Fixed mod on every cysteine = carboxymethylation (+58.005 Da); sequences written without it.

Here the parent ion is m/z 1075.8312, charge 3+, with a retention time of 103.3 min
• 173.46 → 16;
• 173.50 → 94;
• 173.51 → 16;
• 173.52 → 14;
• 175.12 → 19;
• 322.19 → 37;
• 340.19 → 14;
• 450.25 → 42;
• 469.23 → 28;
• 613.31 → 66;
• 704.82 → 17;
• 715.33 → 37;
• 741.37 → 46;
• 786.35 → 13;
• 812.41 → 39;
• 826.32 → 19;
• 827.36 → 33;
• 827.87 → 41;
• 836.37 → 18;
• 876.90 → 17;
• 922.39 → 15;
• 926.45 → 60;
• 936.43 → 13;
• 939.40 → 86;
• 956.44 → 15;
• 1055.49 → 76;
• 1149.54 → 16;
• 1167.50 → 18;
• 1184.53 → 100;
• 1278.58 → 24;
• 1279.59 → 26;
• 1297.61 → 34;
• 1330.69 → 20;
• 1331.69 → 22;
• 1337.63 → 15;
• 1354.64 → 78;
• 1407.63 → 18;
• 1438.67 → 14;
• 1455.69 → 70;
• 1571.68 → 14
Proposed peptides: {"CNTSPHQIPLEEYTVTGLEENAQYQFR": "99%"}
Calculated monoisotopic mass: 3224.4721 Da; Error: -0.1 ppm; Matched intensity: 77%; Cleavages seen: 18 of 26; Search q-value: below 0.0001; Observed mass: 3224.472 Da; Residues whose order the peaks leave open: C1-Q7, P9-L10, Y13-T14
Ions assigned:
- 175.12: y1
- 322.19: y2
- 450.25: y3
- 613.31: y4
- 741.37: y5
- 812.41: y6
- 926.45: y7
- 1055.49: y8
- 1184.53: y9
- 1297.61: y10
- 1354.64: y11
- 1455.69: y12
- 826.32: b7
- 939.40: b8
- 1149.54: b10
- 1278.58: b11
- 1407.63: b12
- 836.37: b14 2+
- 936.43: b16 2+
- 1167.50: y9-NH3
- 1438.67: y12-NH3
- 827.36: b14-H2O 2+
- 876.90: b15-H2O 2+
- 340.19: internal PLE
- 469.23: internal PLEE
- 827.87: b14-H2O 2+ isotope
- 1279.59: b11 isotope

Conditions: Organism of origin: Sus scrofa. Experimental condition: material: vocal fold; treatment: decellularized. The enzyme used for digestion was trypsin. Instrument for these spectra: Orbitrap Fusion.